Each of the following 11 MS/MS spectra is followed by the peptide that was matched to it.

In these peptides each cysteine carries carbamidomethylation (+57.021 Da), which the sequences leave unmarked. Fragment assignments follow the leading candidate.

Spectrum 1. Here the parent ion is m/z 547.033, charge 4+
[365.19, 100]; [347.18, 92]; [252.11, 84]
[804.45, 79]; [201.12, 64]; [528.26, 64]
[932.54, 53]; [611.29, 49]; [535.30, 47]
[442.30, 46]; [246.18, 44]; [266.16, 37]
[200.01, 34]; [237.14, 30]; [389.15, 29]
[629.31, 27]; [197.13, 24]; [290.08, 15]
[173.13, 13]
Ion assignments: 246.18 is y2 +VK, 173.13 is y3^2+ +V, 442.30 is y4 +P, 804.45 is y8, 932.54 is y9 +K, 535.30 is y10^2+ +H, 252.11 is b2 +HN, 365.19 is b3 +L, 528.26 is b4 +Y, 629.31 is b5 +T, 347.18 is b3-H2O, 611.29 is b5-H2O, 197.13 is int PV, 237.14 is int VH, 266.16 is int HK, 290.08 is int CE, 389.15 is int CEV
Top hit: HNLYTCEVVHKTSSSPVVK (high, 99%)
Modifications: only the fixed ones; Calculated monoisotopic mass: 2184.0997 Da; Bonds covered: 10 of 18; Neutral mass: 2184.103 Da

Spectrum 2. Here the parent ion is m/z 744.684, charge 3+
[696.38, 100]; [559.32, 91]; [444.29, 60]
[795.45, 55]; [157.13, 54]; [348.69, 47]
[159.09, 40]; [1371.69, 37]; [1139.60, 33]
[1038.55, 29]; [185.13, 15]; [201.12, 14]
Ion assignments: 444.29 is y4, 559.32 is y5 +D, 696.38 is y6 +H, 348.69 is y6^2+, 795.45 is y7 +V, 1038.55 is y9 +GW, 1139.60 is y10 +T, 1371.69 is y12 +TM, 185.13 is b2 +AI, 157.13 is a2, 201.12 is int IS, 159.09 is imm(W)
Top hit: AISYCHETMTGWVHDVLGR (fairly high, 90%)
Modifications: only the fixed ones; Calculated monoisotopic mass: 2231.0252 Da; Bonds covered: 8 of 18; Neutral mass: 2231.030 Da

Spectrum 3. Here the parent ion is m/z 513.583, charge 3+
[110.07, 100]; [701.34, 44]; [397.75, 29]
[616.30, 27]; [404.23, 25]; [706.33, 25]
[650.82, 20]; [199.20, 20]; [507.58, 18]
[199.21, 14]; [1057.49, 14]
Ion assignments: 404.23 is y4, 616.30 is y6 +PD, 1057.49 is y10, 650.82 is y12^2+ +SR, 701.34 is y13^2+ +T, 507.58 is parent-H2O^3+, 110.07 is imm(H)
Top hit: HTSRPEQSPDTAGR (fairly high, 90%)
Modifications: none; Calculated monoisotopic mass: 1537.7233 Da; Bonds covered: 5 of 13; Neutral mass: 1537.727 Da

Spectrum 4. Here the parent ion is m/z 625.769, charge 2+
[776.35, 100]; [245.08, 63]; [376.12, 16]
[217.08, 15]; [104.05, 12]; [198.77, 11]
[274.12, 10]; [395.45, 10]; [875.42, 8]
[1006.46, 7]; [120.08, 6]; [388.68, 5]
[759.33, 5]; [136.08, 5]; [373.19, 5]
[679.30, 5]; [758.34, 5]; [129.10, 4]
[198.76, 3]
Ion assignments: 679.30 is y5, 776.35 is y6 +P, 388.68 is y6^2+, 875.42 is y7 +V, 1006.46 is y8 +M, 245.08 is b2 +DE, 376.12 is b3 +M, 758.34 is y6-H2O, 759.33 is y6-NH3, 217.08 is a2, 104.05 is imm(M)
Top hit: DEMVPTCWGR (fairly high, 90%)
Modifications: only the fixed ones; Calculated monoisotopic mass: 1249.5220 Da; Bonds covered: 4 of 9; Neutral mass: 1249.523 Da

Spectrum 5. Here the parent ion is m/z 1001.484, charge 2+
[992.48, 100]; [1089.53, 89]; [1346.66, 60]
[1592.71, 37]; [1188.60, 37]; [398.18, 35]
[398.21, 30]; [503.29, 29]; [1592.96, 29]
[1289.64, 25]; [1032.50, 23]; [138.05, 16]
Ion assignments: 503.29 is y4, 1032.50 is y9, 1089.53 is y10 +G, 1188.60 is y11 +V, 1289.64 is y12 +T, 1346.66 is y13 +G, 992.48 is parent-H2O^2+
Top hit: QPSSQQGTVGGQSQESQLR (fairly high, 90%)
Modifications: none; Calculated monoisotopic mass: 2000.9512 Da; Bonds covered: 6 of 18; Neutral mass: 2000.953 Da

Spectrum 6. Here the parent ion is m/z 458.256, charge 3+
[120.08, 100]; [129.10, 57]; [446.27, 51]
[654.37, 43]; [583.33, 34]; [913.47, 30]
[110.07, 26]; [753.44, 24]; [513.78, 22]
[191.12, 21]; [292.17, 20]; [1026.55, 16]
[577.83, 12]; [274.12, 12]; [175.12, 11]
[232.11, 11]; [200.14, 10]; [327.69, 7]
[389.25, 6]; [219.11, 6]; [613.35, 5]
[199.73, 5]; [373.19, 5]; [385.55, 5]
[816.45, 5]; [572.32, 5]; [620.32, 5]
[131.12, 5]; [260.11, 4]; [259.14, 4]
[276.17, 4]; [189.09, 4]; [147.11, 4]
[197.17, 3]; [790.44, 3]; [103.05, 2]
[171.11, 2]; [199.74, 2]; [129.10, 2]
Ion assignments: 175.12 is y1 +R, 276.17 is y2 +T, 389.25 is y3 +I, 446.27 is y4 +G, 583.33 is y5 +H, 292.17 is y5^2+, 654.37 is y6 +A, 327.69 is y6^2+, 753.44 is y7 +V, 913.47 is y8 +C, 1026.55 is y9 +L, 513.78 is y9^2+, 577.83 is y10^2+ +K, 385.55 is y10^3+, 613.35 is y11^2+ +A, 219.11 is b2 +FA, 620.32 is b5 +KLC, 259.14 is y2-NH3, 191.12 is a2, 171.11 is int VA, 200.14 is int AK, 232.11 is int CV-CO, 260.11 is int CV, 274.12 is int LC, 373.19 is int LCV, 110.07 is imm(H), 120.08 is imm(F)
Top hit: FAKLCVAHGITR (high, 99%)
Modifications: only the fixed ones; Calculated monoisotopic mass: 1371.7445 Da; Bonds covered: 11 of 11; Neutral mass: 1371.746 Da

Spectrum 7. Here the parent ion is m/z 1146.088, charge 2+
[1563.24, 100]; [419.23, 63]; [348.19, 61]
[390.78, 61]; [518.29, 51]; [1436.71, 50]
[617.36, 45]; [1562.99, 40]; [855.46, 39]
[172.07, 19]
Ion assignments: 348.19 is y3 +SNK, 419.23 is y4 +A, 518.29 is y5 +V, 617.36 is y6 +V, 1436.71 is y13, 172.07 is b2 +GN, 855.46 is b8
Top hit: GNLDVDKLNGDWFSIVVASNK (fairly high, 90%)
Modifications: none; Calculated monoisotopic mass: 2290.1594 Da; Bonds covered: 6 of 20; Neutral mass: 2290.161 Da

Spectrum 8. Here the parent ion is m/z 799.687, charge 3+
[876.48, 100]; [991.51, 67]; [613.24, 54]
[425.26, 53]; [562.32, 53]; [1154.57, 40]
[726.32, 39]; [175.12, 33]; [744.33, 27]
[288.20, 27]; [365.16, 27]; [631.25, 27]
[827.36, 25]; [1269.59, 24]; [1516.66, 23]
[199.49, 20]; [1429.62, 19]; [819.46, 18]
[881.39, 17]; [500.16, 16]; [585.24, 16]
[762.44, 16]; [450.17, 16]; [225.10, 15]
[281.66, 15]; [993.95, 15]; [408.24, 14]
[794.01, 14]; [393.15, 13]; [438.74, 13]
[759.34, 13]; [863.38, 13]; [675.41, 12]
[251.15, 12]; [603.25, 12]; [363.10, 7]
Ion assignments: 175.12 is y1 +R, 288.20 is y2 +I, 425.26 is y3 +H, 562.32 is y4 +H, 281.66 is y4^2+, 675.41 is y5 +I, 762.44 is y6 +S, 819.46 is y7 +G, 876.48 is y8 +G, 438.74 is y8^2+, 991.51 is y9 +D, 1154.57 is y10 +Y, 1269.59 is y11 +D, 1429.62 is y12 +C, 1516.66 is y13 +S, 827.36 is y14^2+ +H, 993.95 is y17^2+ +GYI, 631.25 is b6, 744.33 is b7 +I, 881.39 is b8 +H, 408.24 is y3-NH3, 393.15 is b4-H2O, 450.17 is b5-H2O, 613.24 is b6-H2O, 726.32 is b7-H2O, 863.38 is b8-H2O, 603.25 is a6, 794.01 is parent-NH3^3+, 225.10 is int SH, 251.15 is int IH, 363.10 is int SCD, 500.16 is int HSCD
Top hit: EGSHGYIHSCDYDGGSIHHIR (high, 99%)
Modifications: only the fixed ones; Calculated monoisotopic mass: 2396.0352 Da; Bonds covered: 16 of 20; Neutral mass: 2396.039 Da

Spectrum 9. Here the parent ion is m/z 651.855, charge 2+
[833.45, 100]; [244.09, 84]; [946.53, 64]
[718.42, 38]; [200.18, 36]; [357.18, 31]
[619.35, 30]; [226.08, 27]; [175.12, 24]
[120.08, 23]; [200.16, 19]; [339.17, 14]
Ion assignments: 175.12 is y1 +R, 619.35 is y5, 718.42 is y6 +V, 833.45 is y7 +D, 946.53 is y8 +I, 244.09 is b2 +EN, 357.18 is b3 +I, 226.08 is b2-H2O, 339.17 is b3-H2O
Top hit: ENIIDVTKTNR (high, 99%)
Modifications: none; Calculated monoisotopic mass: 1301.6939 Da; Bonds covered: 6 of 10; Neutral mass: 1301.695 Da

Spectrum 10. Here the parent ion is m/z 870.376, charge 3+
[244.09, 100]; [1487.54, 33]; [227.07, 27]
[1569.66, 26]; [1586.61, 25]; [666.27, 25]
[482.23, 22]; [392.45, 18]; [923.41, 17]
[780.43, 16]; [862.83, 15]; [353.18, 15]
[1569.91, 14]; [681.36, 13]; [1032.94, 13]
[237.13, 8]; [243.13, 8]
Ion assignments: 666.27 is y5, 923.41 is y8 +GTV, 1487.54 is y12, 1586.61 is y13 +V, 1032.94 is y17^2+, 244.09 is b2 +DQ, 227.07 is b2-NH3, 237.13 is int VH, 243.13 is int LE
Top hit: DQVTTLEVHVCDCEGTVNNCMK (fairly high, 90%)
Modifications: only the fixed ones; Calculated monoisotopic mass: 2608.1026 Da; Bonds covered: 6 of 21; Neutral mass: 2608.106 Da

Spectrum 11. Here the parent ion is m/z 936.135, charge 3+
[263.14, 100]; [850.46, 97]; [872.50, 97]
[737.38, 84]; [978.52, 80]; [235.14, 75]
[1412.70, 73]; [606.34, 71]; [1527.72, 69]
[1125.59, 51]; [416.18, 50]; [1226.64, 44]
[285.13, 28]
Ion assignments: 606.34 is y5, 737.38 is y6 +M, 850.46 is y7 +L, 978.52 is y8 +Q, 1125.59 is y9 +F, 1226.64 is y10 +T, 1412.70 is y12 +GE, 1527.72 is y13 +D, 263.14 is b2 +YV, 235.14 is a2, 285.13 is int FH, 416.18 is int MFH
Top hit: YVMFHLVNFKDGETFQLMNLFGR (fairly high, 90%)
Modifications: none; Calculated monoisotopic mass: 2805.3771 Da; Bonds covered: 9 of 22; Neutral mass: 2805.383 Da

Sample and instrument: Sample source (organism): Rattus norvegicus. The proteins underwent trypsin digestion.